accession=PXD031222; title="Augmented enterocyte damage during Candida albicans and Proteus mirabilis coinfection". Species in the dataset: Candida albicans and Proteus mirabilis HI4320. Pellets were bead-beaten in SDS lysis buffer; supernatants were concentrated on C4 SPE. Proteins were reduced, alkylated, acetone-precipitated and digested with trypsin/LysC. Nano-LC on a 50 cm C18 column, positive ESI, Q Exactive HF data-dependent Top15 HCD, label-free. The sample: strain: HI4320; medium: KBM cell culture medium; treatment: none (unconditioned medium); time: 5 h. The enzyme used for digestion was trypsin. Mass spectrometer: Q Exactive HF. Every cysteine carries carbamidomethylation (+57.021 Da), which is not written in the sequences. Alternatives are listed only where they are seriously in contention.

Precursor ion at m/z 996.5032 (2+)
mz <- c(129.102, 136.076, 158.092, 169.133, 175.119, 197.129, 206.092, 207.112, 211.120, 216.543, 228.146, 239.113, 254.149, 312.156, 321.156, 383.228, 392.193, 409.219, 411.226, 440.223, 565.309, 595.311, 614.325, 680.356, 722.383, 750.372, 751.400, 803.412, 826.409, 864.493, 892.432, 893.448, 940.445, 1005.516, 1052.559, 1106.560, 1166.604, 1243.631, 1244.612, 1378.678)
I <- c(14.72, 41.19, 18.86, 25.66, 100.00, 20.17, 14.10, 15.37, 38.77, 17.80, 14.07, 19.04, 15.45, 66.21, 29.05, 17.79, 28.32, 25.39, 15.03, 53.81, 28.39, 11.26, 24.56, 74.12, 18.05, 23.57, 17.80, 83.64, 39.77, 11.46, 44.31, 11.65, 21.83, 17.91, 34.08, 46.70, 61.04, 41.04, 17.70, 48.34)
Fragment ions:
175.12,y1 +R
409.22,y3 +AY
565.31,y5 +GV
864.49,y8 +LSV
1052.56,y10 +GM
1166.60,y11 +N
1378.68,y13 +PD
803.41,y15²⁺ +AR
614.33,b6
826.41,b8 +PD
940.45,b9 +N
158.09,y1-NH3
321.16,y2-NH3
392.19,y3-NH3
254.15,b3-H2O
228.15,internal AR
440.22,internal N(deam)ARP
136.08,immonium Y
Shortlist:
1. GTLN(deam)ARPDNGMLSVGVAYR	99%
PTMs: deamidation on N4 | Calculated mass: 1990.9895 Da | Protein match: Outer membrane protein A (ompA, B4EVD6) | Residues: 186-204 | Measured neutral mass: 1990.992 Da